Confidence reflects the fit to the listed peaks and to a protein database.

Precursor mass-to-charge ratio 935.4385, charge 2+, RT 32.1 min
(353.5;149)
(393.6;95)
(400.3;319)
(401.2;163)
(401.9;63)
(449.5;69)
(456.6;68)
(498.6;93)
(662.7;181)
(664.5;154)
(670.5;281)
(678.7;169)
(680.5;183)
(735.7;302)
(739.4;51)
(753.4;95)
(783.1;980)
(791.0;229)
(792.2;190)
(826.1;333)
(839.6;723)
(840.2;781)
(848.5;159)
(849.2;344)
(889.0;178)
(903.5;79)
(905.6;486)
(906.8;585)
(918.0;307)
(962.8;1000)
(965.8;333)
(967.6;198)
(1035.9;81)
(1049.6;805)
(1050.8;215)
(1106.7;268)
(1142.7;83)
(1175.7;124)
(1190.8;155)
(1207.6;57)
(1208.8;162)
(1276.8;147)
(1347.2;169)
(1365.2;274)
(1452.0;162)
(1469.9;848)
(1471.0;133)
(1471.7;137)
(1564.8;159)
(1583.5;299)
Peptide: [-17.0265]-QYSSGRQDGSGTFDLIGV (almost certain, 99%)
PTMs: cyclisation to pyroglutamate on the N-terminus; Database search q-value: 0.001; Protein: Secreted protein (SLIV_36430, A0ABN4ELR6); Residues: 408-425; Measured neutral mass: 1868.862 Da
Assignments:
(353.5;149) n/a
(393.6;95) n/a
(400.3;319) n/a
(401.2;163) n/a
(401.9;63) n/a
(449.5;69) b4
(456.6;68) n/a
(498.6;93) y5-H2O
(662.7;181) b6
(664.5;154) n/a
(670.5;281) n/a
(678.7;169) n/a
(680.5;183) n/a
(735.7;302) b14^2+
(739.4;51) n/a
(753.4;95) n/a
(783.1;980) n/a
(791.0;229) n/a
(792.2;190) n/a
(826.1;333) n/a
(839.6;723) n/a
(840.2;781) n/a
(848.5;159) n/a
(849.2;344) n/a
(889.0;178) n/a
(903.5;79) n/a
(905.6;486) b8
(906.8;585) n/a
(918.0;307) n/a
(962.8;1000) b9
(965.8;333) y10
(967.6;198) n/a
(1035.9;81) n/a
(1049.6;805) b10
(1050.8;215) b10 isotope
(1106.7;268) b11
(1142.7;83) n/a
(1175.7;124) n/a
(1190.8;155) b12-NH3
(1207.6;57) b12
(1208.8;162) y12
(1276.8;147) n/a
(1347.2;169) n/a
(1365.2;274) y13
(1452.0;162) b14-H2O
(1469.9;848) b14
(1471.0;133) b14 isotope
(1471.7;137) n/a
(1564.8;159) n/a
(1583.5;299) n/a

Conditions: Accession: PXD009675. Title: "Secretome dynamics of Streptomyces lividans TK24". The biological source of the sample is Streptomyces lividans TK24. The sample: strain: TK24; material: culture supernatant (secretome); medium: minimal medium; time: late-log exponential phase; method: in-solution digestion. Enzymatic digestion was performed using trypsin. Which fragmentation method? CID. Fragment masses are of low resolution, good to about 0.5 m/z.